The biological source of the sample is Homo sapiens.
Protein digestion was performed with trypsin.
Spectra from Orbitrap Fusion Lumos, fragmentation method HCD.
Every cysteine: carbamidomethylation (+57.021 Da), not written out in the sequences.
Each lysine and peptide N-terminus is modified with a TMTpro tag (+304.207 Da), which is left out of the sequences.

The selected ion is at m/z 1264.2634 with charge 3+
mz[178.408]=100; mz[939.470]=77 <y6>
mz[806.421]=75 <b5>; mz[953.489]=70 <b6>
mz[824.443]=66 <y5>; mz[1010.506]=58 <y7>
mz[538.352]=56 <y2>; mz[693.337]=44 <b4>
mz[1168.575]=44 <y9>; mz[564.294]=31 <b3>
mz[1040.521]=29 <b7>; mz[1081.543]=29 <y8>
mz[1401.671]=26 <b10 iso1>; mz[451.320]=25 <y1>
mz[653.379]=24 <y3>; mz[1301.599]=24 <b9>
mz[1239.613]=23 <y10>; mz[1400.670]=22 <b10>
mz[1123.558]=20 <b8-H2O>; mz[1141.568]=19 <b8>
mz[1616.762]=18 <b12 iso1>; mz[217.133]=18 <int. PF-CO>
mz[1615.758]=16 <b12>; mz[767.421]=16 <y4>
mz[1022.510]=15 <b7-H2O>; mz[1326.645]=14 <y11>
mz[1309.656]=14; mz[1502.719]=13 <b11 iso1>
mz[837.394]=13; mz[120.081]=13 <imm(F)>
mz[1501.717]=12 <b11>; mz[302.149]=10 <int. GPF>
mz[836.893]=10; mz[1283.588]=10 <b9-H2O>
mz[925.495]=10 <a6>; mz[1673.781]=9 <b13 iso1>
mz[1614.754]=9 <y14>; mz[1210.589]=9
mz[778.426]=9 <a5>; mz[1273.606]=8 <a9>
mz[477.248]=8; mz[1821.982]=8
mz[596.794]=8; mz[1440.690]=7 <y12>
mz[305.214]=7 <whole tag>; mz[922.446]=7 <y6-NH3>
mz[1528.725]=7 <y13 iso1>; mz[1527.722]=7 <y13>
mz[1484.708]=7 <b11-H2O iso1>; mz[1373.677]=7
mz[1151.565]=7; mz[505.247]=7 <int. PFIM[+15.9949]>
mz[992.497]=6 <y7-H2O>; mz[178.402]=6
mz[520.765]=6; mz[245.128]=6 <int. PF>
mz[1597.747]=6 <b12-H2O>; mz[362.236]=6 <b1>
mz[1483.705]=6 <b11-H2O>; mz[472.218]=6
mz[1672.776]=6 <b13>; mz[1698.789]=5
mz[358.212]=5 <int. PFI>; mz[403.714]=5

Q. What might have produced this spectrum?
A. {"GSDELFSTCVTNGPFIM[+15.9949]SSNSASAAN[+0.9840]GNDSK": "95%"}

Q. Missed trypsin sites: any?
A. Missed cleavages: none.

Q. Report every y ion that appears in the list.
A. y1, y2, y3, y4, y5, y6, y7, y8, y9, y10, y11, y12, y13 and y14.

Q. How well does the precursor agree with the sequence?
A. theoretical_mz=1264.2604; error=+2.3 ppm.

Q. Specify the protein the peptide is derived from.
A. Polypyrimidine tract-binding protein 1 (PTBP1, P26599), residues 15 to 45.